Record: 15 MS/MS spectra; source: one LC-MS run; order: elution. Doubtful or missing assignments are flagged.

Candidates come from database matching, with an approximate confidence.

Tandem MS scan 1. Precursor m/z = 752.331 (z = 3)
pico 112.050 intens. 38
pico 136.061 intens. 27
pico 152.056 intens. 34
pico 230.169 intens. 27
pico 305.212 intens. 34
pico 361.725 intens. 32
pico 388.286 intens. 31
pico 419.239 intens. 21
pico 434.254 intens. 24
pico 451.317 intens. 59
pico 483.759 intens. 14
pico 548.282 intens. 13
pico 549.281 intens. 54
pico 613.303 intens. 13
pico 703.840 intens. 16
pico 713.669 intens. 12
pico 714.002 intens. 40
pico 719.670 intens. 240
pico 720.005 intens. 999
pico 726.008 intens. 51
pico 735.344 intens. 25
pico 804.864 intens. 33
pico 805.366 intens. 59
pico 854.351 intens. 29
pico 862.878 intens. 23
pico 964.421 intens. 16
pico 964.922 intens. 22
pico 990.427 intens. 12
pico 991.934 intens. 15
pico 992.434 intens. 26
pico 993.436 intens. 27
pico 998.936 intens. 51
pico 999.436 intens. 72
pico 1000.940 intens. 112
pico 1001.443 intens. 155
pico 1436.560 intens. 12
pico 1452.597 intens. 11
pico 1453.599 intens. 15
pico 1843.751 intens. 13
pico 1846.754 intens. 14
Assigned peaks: 719.67 p-H3PO4+++ | 805.37 y11-H3PO4++ 13C | 451.32 y1 | 549.28 b2 | 305.21 cleaved tag | 804.86 y11-H3PO4++ | 361.73 y3++ | 735.34 b4 | 434.25 b1 | 419.24 y4++ | 483.76 y5++ | 548.28 y6++
Shortlist:
1. [TMTpro]-EDGEES[Phospho]EEEDRDK[TMTpro] (very high)
Explained intensity: 24% | Order not fixed by the main ion series: G3-E4, E5-E7, R11-D12

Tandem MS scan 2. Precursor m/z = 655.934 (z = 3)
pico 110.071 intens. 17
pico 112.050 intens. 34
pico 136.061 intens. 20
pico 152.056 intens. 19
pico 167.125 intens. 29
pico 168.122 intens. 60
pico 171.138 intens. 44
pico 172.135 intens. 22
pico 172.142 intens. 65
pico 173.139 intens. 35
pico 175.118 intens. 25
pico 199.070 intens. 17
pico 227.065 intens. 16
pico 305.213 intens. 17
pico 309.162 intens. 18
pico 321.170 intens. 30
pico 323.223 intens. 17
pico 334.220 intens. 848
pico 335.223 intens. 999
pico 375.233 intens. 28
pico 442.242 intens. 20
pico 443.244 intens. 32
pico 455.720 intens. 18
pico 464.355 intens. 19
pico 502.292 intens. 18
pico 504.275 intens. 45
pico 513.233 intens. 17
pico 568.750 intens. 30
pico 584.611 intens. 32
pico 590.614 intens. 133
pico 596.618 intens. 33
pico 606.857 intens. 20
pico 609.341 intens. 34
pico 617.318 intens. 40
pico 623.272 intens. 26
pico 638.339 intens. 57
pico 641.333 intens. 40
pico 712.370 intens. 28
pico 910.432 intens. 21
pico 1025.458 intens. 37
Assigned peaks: 504.28 y4 | 617.32 b3-H3PO4 | 641.33 y5 | 1025.46 y9-H3PO4 | 321.17 y5++ | 712.37 y6 | 375.23 y3 | 623.27 p-H3PO4+++ | 175.12 y1 | 910.43 y8-H3PO4 | 455.72 y8-H3PO4++ | 502.29 b2-H3PO4 | 513.23 y9-H3PO4++ | 305.21 cleaved tag | 110.07 imm H
Shortlist:
1. [TMTpro]-S[Phospho]QDQDS[Phospho]EAHELSR (high)
Explained intensity: 13% | Order not fixed by the main ion series: S1-E7, L11-S12

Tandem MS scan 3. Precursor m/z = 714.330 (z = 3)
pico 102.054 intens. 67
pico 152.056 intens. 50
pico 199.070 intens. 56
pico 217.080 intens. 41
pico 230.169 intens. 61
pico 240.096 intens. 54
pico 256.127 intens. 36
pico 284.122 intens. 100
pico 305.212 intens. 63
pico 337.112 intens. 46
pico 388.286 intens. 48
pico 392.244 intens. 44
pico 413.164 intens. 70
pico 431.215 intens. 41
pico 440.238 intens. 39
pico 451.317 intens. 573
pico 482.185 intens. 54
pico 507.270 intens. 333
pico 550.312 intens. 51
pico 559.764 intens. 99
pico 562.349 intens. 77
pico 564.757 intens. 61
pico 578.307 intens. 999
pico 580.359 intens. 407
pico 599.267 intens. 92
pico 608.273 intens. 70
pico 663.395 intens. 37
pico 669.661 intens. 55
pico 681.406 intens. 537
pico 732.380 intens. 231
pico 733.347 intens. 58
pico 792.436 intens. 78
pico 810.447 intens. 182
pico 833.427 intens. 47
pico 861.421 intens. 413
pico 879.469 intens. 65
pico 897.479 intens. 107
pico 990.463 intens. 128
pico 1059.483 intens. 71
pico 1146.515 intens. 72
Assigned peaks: 578.31 b3 | 451.32 y1 | 681.41 y3 | 861.42 b6 | 580.36 y2 | 507.27 b2 | 732.38 b5 | 810.45 y4 | 990.46 b7 | 897.48 y5 | 284.12 internal-DAP | 792.44 y4-H2O | 562.35 y2-H2O | 1146.52 b9-H3PO4 | 1059.48 b8-H3PO4 | 413.16 internal-PGEE | 102.05 imm E | 879.47 y5-H2O | 305.21 cleaved tag | 733.35 y11-H3PO4++ | 199.07 internal-SE-H2O | 550.31 a3 | 833.43 a6 | 392.24 b1 | 217.08 internal-SE | 440.24 y5-H2O++ | 663.40 y3-H2O
Shortlist:
1. [TMTpro]-SDAPGEES[Phospho]SSETEK[TMTpro] (low)
2. [TMTpro]-SDAPGEESS[Phospho]SETEK[TMTpro] (very low)
3. [TMTpro]-SDAPGEESSS[Phospho]ETEK[TMTpro] (very low)

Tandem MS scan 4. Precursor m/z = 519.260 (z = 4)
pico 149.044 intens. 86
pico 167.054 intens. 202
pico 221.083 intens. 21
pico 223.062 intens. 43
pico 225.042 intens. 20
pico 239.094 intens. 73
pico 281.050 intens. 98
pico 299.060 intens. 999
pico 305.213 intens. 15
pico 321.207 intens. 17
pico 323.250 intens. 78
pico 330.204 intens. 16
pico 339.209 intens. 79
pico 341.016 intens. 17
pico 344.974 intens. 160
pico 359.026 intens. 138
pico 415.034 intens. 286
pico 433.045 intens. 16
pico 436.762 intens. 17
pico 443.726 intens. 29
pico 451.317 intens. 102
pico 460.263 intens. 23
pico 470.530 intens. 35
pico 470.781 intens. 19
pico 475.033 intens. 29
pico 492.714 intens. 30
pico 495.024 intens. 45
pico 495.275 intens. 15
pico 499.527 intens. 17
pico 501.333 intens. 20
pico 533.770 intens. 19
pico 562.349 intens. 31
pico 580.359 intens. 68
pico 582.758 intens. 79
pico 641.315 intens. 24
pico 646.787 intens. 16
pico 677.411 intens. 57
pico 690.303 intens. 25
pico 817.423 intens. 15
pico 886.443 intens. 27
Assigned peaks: 451.32 y1 | 339.21 y3++ | 582.76 b8-H2O++ | 580.36 y2 | 677.41 y3 | 562.35 y2-H2O | 492.71 b6++ | 443.73 b6-H3PO4++ | 886.44 b6-H3PO4 | 690.30 b10-H2O++ | 646.79 b9-H2O++ | 330.20 y3-H2O++ | 817.42 b5 | 305.21 cleaved tag
Shortlist:
1. [TMTpro]-FNGGHS[Phospho]PTQSPEK[TMTpro] (moderate)

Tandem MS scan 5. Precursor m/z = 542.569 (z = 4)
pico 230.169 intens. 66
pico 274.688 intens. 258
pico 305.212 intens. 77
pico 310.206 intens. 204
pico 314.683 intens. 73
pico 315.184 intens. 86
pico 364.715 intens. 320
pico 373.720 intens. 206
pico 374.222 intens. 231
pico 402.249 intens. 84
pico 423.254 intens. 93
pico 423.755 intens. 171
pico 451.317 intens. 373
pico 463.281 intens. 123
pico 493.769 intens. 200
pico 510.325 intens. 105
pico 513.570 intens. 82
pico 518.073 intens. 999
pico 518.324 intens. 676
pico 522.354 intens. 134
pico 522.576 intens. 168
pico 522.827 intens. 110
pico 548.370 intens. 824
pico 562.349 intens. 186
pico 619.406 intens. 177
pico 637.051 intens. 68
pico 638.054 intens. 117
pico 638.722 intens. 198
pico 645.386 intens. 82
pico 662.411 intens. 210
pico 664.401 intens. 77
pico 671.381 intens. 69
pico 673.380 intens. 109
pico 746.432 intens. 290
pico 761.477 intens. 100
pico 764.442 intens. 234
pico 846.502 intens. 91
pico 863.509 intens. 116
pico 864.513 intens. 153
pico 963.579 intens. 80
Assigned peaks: 518.07 p-H3PO4++++ | 518.32 p-H3PO4++++ 13C | 451.32 y1 | 310.21 y3++ | 619.41 y3 | 522.35 y2 | 761.48 y12-H3PO4++ | 305.21 cleaved tag
Shortlist:
1. [TMTpro]-SRPSLLRPVS[Phospho]APAK[TMTpro] (very low)
2. [TMTpro]-SRPS[Phospho]LLRPVSAPAK[TMTpro] (very low)

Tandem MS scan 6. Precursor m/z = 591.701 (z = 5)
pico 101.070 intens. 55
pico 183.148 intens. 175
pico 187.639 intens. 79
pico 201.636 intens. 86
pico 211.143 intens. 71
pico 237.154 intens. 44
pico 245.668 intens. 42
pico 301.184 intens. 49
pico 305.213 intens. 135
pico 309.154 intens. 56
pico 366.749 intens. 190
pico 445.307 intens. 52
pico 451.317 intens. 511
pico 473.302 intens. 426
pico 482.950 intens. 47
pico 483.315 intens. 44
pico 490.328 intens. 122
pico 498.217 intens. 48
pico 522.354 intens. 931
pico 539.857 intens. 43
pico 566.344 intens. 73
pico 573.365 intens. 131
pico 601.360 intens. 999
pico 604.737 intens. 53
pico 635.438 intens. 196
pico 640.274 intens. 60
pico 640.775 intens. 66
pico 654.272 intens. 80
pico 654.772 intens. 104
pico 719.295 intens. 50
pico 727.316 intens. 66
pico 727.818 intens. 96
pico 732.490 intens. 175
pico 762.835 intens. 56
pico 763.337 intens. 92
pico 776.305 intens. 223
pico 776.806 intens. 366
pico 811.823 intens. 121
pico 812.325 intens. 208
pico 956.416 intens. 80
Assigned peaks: 601.36 b3 | 522.35 y2 | 451.32 y1 | 473.30 b2 | 635.44 y3 | 366.75 y4++ | 732.49 y4 | 183.15 internal-PI-CO | 305.21 cleaved tag | 573.37 a3 | 211.14 internal-PI | 309.15 internal-PPN | 101.07 imm Q | 445.31 a2 | 498.22 internal-PGVED
Shortlist:
1. [TMTpro]-PAQPPNAGES[Phospho]PHSPGVEDAPIAK[TMTpro] (low)
2. [TMTpro]-PAQPPNAGESPHS[Phospho]PGVEDAPIAK[TMTpro] (very low)

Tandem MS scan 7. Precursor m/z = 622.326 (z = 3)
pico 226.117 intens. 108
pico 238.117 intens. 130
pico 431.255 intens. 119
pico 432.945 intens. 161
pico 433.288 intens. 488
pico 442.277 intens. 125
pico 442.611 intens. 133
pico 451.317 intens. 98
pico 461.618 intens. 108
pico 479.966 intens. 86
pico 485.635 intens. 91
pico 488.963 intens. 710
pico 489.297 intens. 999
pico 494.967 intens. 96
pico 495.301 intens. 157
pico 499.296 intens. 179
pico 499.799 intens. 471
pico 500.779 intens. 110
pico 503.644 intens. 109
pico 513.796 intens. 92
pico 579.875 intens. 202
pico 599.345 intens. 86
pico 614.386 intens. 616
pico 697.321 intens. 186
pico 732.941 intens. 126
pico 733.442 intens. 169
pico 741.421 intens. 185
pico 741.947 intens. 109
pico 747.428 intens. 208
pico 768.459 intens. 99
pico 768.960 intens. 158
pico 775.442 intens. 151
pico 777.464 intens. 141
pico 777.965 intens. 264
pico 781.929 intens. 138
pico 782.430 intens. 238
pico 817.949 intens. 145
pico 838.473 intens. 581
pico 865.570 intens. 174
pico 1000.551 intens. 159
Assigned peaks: 697.32 b4 | 499.30 y5 | 1000.55 y9 | 775.44 y7 | 431.26 b2-H3PO4 | 500.78 y9++ | 599.35 b4-H3PO4
Shortlist:
1. [TMTpro]-GS[Phospho]PAPAPQYLPVAGR (moderate)

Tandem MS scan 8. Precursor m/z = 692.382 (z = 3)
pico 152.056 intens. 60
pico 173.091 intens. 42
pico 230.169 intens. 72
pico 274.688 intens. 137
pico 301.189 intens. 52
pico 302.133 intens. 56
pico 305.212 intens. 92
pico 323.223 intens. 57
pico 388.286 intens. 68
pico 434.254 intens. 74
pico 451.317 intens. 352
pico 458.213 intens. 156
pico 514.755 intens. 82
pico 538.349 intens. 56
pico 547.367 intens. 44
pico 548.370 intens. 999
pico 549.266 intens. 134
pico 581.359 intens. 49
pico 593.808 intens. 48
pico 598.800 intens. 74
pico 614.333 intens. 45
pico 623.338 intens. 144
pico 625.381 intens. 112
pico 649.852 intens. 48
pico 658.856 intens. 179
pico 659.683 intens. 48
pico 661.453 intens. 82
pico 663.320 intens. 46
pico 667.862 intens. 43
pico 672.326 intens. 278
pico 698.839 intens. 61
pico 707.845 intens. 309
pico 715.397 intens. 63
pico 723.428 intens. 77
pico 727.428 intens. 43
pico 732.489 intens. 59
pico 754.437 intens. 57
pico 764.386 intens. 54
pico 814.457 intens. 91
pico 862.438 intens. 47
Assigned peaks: 548.37 y2 | 451.32 y1 | 707.85 b10++ | 672.33 b9++ | 658.86 b10-H3PO4++ | 458.21 b5++ | 623.34 b9-H3PO4++ | 274.69 y2++ | 549.27 b7-H2O++ | 305.21 cleaved tag | 661.45 y3 | 514.76 b6++ | 598.80 b8-H2O++ | 715.40 b11-H3PO4++ | 698.84 b10-H2O++ | 732.49 y4 | 764.39 b11++ | 301.19 b3-H3PO4++ | 663.32 b9-H2O++
Shortlist:
1. [TMTpro]-RGT[Phospho]TDLSVEALPK[TMTpro] (moderate)
2. [TMTpro]-RGTT[Phospho]DLSVEALPK[TMTpro] (very low)

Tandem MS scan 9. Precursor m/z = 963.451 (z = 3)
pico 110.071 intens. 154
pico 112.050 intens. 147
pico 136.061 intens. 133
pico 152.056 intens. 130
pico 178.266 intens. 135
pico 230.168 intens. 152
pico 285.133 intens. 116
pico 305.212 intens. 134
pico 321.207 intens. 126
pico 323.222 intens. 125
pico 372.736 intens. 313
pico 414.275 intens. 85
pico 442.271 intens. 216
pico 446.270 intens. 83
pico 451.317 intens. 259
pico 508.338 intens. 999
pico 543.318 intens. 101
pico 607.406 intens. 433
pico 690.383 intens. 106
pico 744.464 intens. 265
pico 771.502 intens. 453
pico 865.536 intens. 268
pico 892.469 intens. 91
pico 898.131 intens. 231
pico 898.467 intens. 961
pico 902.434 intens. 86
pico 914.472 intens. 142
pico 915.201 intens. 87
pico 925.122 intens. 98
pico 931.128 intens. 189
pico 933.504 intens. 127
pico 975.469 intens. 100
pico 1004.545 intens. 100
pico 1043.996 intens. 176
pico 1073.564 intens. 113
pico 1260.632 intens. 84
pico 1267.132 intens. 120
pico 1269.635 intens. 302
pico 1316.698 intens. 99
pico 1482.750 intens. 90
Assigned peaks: 508.34 y2 | 607.41 y3 | 372.74 y4++ | 744.46 y4 | 451.32 y1 | 442.27 b1 | 110.07 imm H | 305.21 cleaved tag | 933.50 b6 | 285.13 internal-FH | 1073.56 b8-H3PO4 | 690.38 b3 | 543.32 b2 | 1004.55 b7 | 414.28 a1 | 446.27 y5++
Shortlist:
1. [TMTpro]-HTFSGVAS[Phospho]VES[Phospho]SSGEAFHVGK[TMTpro] (very low)
2. [TMTpro]-HTFSGVAS[Phospho]VESS[Phospho]SGEAFHVGK[TMTpro] (very low)
3. [TMTpro]-HTFSGVAS[Phospho]VESSS[Phospho]GEAFHVGK[TMTpro] (very low)
4. [TMTpro]-HTFSGVASVES[Phospho]S[Phospho]SGEAFHVGK[TMTpro] (very low)

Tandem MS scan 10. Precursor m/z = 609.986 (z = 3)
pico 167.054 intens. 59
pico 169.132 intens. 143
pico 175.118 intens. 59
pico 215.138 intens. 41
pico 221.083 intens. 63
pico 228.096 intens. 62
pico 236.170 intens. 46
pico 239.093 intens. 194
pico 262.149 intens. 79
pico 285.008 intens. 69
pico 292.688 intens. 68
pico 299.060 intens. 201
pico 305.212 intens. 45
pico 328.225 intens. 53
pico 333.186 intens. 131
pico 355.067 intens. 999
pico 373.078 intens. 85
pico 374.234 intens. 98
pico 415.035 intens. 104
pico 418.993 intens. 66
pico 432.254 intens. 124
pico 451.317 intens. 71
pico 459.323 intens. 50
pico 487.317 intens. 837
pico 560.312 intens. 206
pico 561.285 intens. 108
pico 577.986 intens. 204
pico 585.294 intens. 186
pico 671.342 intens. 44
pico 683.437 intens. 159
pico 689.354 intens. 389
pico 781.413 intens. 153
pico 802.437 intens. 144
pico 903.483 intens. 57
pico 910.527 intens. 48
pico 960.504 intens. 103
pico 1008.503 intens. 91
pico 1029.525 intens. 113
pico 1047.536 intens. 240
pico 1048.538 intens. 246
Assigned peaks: 487.32 b2-H3PO4 | 689.35 y6 | 1048.54 y10 13C | 1047.54 y10 | 560.31 y5 | 585.29 b2 | 683.44 b4-H3PO4 | 781.41 b4 | 802.44 y7 | 333.19 y3 | 432.25 y4 | 1029.53 y10-H2O | 960.50 y9 | 1008.50 b7-H2O | 262.15 y2 | 175.12 y1 | 903.48 y8 | 305.21 cleaved tag | 671.34 y6-H2O | 215.14 internal-TL
Shortlist:
1. [TMTpro]-S[Phospho]LPVSGTLEQVASR (very high)
Explained intensity: 55% | Order not fixed by the main ion series: S1-L2, P3-V4

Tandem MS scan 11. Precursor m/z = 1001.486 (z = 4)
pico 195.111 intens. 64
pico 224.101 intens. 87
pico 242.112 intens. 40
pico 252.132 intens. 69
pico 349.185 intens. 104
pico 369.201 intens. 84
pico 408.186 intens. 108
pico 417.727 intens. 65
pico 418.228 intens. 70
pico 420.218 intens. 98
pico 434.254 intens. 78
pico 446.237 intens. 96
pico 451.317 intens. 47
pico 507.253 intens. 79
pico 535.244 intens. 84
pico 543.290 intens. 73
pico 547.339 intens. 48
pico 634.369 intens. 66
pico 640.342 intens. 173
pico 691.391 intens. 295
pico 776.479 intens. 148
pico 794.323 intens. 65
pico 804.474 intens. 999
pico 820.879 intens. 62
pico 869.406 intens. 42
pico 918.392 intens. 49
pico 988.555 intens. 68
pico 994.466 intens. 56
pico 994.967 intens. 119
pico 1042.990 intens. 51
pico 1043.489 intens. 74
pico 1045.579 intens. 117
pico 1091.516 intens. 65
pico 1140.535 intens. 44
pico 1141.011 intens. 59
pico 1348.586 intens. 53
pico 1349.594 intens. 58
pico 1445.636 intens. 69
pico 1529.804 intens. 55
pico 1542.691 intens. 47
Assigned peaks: 804.47 b5 | 691.39 b4 | 776.48 a5 | 994.97 y21-H3PO4++ 13C | 1045.58 b8 | 349.19 internal-GPPP | 420.22 y4 | 446.24 internal-PPPPG | 224.10 internal-PSG-H2O | 535.24 y5 | 434.25 b1 | 1043.49 y22-H3PO4++ 13C | 543.29 internal-PPPPPG | 1445.64 y15-H3PO4 | 252.13 internal-GPP | 988.56 b7 | 634.37 b3 | 794.32 y8 | 1091.52 y23-H3PO4++ | 195.11 internal-PP | 1349.59 y14-H3PO4 13C | 994.47 y21-H3PO4++ | 1529.80 b14 | 1348.59 y14-H3PO4 | 1042.99 y22-H3PO4++ | 547.34 b2 | 1542.69 y16-H3PO4 | 242.11 internal-PSG
Shortlist:
1. [TMTpro]-ELSGLPSGPSVGSGPPPPPPGPPPPPISTSS[Phospho]GSDDSASR (very low)
2. [TMTpro]-ELSGLPSGPSVGSGPPPPPPGPPPPPIS[Phospho]TSSGSDDSASR (very low)
3. [TMTpro]-ELSGLPSGPSVGSGPPPPPPGPPPPPISTS[Phospho]SGSDDSASR (very low)
4. [TMTpro]-ELSGLPSGPSVGSGPPPPPPGPPPPPIST[Phospho]SSGSDDSASR (very low)

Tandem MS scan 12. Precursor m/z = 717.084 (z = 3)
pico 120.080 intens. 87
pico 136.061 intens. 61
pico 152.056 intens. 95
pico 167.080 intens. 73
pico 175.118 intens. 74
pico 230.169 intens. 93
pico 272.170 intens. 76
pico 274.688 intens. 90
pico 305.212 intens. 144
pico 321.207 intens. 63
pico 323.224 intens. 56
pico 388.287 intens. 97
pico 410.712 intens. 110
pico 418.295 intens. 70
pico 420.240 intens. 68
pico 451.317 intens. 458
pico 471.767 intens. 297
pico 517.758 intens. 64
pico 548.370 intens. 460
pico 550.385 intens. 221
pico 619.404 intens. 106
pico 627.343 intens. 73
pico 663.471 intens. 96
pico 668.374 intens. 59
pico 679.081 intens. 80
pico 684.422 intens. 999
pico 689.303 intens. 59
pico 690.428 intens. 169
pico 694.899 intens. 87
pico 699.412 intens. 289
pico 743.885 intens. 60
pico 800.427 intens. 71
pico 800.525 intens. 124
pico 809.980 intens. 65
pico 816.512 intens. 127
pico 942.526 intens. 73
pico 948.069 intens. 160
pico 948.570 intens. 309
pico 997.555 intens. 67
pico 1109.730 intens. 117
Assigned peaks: 684.42 p-H3PO4+++ | 451.32 y1 | 471.77 b6-H3PO4++ | 550.39 y2 | 305.21 cleaved tag | 816.51 y12-H3PO4++ | 800.53 y4 | 1109.73 y7 | 663.47 y3 | 694.90 b10-H3PO4++ | 942.53 b6-H3PO4 | 800.43 b11++ | 420.24 b1 | 743.89 b10++
Shortlist:
1. [TMTpro]-DSRPLS[Phospho]PVLHLVK[TMTpro] (moderate)
2. [TMTpro]-DS[Phospho]RPLSPVLHLVK[TMTpro] (very low)

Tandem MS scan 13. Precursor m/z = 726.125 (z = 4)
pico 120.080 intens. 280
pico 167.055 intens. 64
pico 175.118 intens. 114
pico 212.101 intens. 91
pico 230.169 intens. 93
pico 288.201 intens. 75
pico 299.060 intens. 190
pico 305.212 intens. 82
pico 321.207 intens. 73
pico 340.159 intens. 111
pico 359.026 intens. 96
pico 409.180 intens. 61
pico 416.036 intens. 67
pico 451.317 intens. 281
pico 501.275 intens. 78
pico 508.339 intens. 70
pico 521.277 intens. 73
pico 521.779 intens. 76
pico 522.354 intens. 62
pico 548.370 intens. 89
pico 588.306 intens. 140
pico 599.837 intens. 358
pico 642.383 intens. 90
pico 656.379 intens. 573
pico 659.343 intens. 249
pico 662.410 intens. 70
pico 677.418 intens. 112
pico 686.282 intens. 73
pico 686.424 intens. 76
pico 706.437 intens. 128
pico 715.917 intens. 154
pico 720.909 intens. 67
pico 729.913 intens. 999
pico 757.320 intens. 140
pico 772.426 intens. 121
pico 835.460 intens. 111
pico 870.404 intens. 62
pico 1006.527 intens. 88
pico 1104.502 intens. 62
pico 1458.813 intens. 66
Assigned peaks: 729.91 b7++ | 656.38 b6++ | 599.84 b5++ | 120.08 imm F | 659.34 y7-H3PO4 | 588.31 y6-H3PO4 | 757.32 y7 | 772.43 y8-H3PO4 | 175.12 y1 | 835.46 b9++ | 340.16 internal-PNQ | 212.10 internal-PN | 1006.53 y10-H3PO4 | 305.21 cleaved tag | 501.28 y5-H3PO4 | 288.20 y2 | 686.28 y6 | 720.91 b7-H2O++ | 1458.81 b7 | 1104.50 y10 | 870.40 y8
Shortlist:
1. [TMTpro]-K[TMTpro]ATC[Carbamidomethyl]ELFPNQSFLASGSS[Phospho]IR (low)
2. [TMTpro]-K[TMTpro]ATC[Carbamidomethyl]ELFPNQSFLASGS[Phospho]SIR (very low)

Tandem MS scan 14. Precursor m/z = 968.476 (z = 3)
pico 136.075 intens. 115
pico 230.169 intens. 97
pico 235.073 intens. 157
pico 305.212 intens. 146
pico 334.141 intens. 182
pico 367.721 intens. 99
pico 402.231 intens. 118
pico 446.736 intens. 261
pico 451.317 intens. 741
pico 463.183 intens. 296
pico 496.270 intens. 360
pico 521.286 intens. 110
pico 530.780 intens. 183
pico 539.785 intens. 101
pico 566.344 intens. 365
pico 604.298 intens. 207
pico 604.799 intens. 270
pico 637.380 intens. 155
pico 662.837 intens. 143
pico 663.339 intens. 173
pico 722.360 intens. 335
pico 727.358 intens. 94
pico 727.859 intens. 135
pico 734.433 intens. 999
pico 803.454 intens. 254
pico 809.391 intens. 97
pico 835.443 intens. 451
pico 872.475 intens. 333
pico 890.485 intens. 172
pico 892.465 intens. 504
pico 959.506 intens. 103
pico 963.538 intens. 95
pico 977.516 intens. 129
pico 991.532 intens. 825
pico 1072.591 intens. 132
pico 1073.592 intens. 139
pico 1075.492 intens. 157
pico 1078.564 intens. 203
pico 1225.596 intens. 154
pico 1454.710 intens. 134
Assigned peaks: 734.43 y4 | 991.53 b8 | 451.32 y1 | 892.47 b7 | 835.44 b6 | 566.34 y2 | 722.36 b5 | 463.18 internal-SM[Oxidation]VE | 803.45 y5-H3PO4 | 1078.56 b9 | 334.14 internal-VSM[Oxidation] | 890.49 y6-H3PO4 | 235.07 internal-SM[Oxidation] | 1075.49 y7 | 637.38 y3 | 1225.60 b10 | 305.21 cleaved tag | 977.52 y7-H3PO4 | 402.23 y5-H3PO4++ | 136.08 imm Y | 521.29 b2 | 367.72 y4++ | 963.54 a8
Shortlist:
1. [TMTpro]-SESGGLGVSM[Oxidation]VEYVLSSS[Phospho]PADK[TMTpro] (very high)
Explained intensity: 70% | Order not fixed by the main ion series: S1-E2, S3-G5, V11-L15, S16-S18

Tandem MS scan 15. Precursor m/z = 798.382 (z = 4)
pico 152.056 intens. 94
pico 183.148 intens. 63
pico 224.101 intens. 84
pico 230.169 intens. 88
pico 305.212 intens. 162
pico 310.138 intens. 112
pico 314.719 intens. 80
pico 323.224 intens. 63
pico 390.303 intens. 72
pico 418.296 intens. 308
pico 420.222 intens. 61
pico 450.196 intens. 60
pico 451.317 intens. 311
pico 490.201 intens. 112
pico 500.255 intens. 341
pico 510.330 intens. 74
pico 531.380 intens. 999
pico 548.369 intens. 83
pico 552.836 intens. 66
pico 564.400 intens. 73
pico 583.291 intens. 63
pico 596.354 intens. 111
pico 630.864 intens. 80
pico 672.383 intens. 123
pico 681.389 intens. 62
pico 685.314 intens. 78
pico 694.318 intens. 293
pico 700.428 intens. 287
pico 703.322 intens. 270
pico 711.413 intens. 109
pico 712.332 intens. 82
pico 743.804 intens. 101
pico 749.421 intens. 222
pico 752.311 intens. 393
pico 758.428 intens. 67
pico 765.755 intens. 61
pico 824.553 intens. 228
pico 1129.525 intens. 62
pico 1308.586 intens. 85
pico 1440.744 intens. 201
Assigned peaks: 531.38 b2 | 752.31 y14++ | 500.26 y4 | 418.30 b1 | 703.32 y14-H3PO4++ | 824.55 b5 | 305.21 cleaved tag | 490.20 y8++ | 310.14 internal-PPD | 743.80 y14-NH3++ | 1308.59 y13-H3PO4 | 390.30 a1 | 583.29 y5-H3PO4
Shortlist:
1. [TMTpro]-LIPPVGS[Phospho]PGSSTPLPPDGTGPNST[Phospho]PNNR (moderate)

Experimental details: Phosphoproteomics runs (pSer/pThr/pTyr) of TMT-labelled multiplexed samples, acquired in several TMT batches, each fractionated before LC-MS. Cleaved with trypsin. Which fragmentation method? HCD.